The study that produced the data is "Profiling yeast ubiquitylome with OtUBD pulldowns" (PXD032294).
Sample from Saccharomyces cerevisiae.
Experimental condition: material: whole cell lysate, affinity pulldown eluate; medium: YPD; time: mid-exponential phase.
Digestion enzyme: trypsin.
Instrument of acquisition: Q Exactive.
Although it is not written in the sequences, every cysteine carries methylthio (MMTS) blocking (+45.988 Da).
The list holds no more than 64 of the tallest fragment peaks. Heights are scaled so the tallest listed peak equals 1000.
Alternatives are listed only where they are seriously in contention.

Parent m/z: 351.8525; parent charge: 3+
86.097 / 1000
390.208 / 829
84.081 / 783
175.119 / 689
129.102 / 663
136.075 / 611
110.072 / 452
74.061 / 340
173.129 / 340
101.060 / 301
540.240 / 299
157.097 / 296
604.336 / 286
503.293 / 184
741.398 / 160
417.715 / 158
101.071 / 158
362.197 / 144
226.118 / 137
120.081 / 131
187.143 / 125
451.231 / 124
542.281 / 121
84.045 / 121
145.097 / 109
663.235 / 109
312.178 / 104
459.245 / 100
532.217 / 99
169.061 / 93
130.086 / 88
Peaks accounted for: [(175.119, "y1+"), (390.208, "y3+"), (503.293, "y4+"), (604.336, "y5+"), (741.398, "y6+"), (362.197, "y6-H2O++"), (157.097, "a2+"), (226.118, "PQ internal"), (74.061, "T immonium"), (84.045, "Q-NH3 immonium"), (86.097, "L/I immonium"), (101.071, "Q immonium"), (110.072, "H immonium")]
Candidate: SPQHTLSQR (near certain, 99%)
PTMs: none
Elemental formula: C43H72N16O15
Theoretical neutral mass: 1052.5363 Da
Precursor error: -0.6 ppm
Cleavages seen: 5 of 8
Protein's organism: Saccharomyces cerevisiae
Order taken from the database: S1-Q3, S7-Q8